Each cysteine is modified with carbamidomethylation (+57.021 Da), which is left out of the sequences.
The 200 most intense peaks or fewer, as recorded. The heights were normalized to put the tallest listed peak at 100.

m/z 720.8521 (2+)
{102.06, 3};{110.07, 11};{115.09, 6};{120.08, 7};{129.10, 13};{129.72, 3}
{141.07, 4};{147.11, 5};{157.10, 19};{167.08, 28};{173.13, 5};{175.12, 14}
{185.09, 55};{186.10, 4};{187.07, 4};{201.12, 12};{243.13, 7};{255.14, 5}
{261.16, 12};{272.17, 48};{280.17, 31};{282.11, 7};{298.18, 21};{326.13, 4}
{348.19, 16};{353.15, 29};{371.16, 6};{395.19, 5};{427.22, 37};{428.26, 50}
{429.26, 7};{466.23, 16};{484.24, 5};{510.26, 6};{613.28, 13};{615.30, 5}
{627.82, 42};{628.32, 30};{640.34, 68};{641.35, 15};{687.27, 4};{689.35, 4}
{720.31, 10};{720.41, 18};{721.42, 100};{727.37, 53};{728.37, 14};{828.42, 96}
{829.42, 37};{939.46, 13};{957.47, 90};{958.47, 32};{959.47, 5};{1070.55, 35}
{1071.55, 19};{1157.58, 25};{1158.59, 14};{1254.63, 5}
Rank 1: ADPSLETSPDGVPR (very strong)
Mods: none | Calculated monoisotopic mass: 1439.6892 Da | Explained intensity: 81% | Source protein: YjbH domain-containing protein (Pden_4134, A1B9K4) | Position in protein: 505-518 | Organism: Paracoccus denitrificans
Peak assignments: 102.06: immonium E; 129.10: internal GV-CO; 157.10: internal GV; 167.08: internal PS-H2O; 173.13: internal SL-CO; 175.12: y1; 185.09: internal PS; 186.10: internal PS iso1; 187.07: b2; 201.12: internal SL; 243.13: internal LE; 255.14: y2-NH3; 272.17: y2; 280.17: internal PSL-H2O; 298.18: internal PSL; 353.15: b4-H2O; 371.16: b4; 427.22: internal PSLE; 428.26: y4; 429.26: y4 iso1; 466.23: b5-H2O; 484.24: b5; 613.28: b6; 615.30: internal PSLETS; 627.82: y12++; 628.32: y12++ iso1; 640.34: y6; 641.35: y6 iso1; 727.37: y7; 728.37: y7 iso1; 828.42: y8; 829.42: y8 iso1; 939.46: y9-H2O; 957.47: y9; 958.47: y9 iso1; 959.47: y9 iso2; 1070.55: y10; 1157.58: y11; 1158.59: y11 iso1; 1254.63: y12

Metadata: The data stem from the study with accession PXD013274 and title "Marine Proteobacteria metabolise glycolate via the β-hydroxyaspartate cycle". Species sampled: Paracoccus denitrificans PD1222. Recorded for this sample: strain: PD1222; material: cells; time: mid-exponential phase; extract: SDS lysate, tryptic peptides (SP3). Peptides were generated by digestion with trypsin. Run on Q Exactive.